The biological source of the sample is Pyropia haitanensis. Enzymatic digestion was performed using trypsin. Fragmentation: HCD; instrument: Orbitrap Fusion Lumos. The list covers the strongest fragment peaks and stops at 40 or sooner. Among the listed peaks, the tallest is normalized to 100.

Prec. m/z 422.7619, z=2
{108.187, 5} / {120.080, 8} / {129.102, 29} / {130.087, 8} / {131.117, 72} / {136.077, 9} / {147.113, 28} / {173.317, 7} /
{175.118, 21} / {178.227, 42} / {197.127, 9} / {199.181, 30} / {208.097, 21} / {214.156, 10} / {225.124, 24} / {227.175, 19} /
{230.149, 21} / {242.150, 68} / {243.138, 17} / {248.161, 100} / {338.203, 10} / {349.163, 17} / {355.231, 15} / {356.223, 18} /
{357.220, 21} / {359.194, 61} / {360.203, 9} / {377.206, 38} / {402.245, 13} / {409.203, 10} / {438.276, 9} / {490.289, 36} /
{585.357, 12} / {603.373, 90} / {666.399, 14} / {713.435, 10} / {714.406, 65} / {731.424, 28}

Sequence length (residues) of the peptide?
Residues: 7.

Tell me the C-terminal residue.
Lysine, symbol K.

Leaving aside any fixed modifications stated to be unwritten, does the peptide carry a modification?
No modifications to list.

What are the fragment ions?
y1-H2O (129.102), y1-NH3 (130.087), y1 (147.113), internal-LI-CO (199.181), a2 (214.156), b2-NH3 (225.124), internal-LI (227.175), y2-H2O (230.149), b2 (242.150), y2 (248.161), b3-NH3 (338.203), b3 (355.231), y6-H2O^2 (357.220), y3-H2O (359.194), y3 (377.206), y4 (490.289), y5-H2O (585.357), y5 (603.373), y6-NH3 (714.406), y6 (731.424)

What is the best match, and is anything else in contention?
* LQLIETK | confident

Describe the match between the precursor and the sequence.
m/z (calc) = 422.7606; error = +3.2 ppm.

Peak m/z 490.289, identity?
The peak at m/z 490.289 is y4: the last 4 residues (IETK), charge 1+.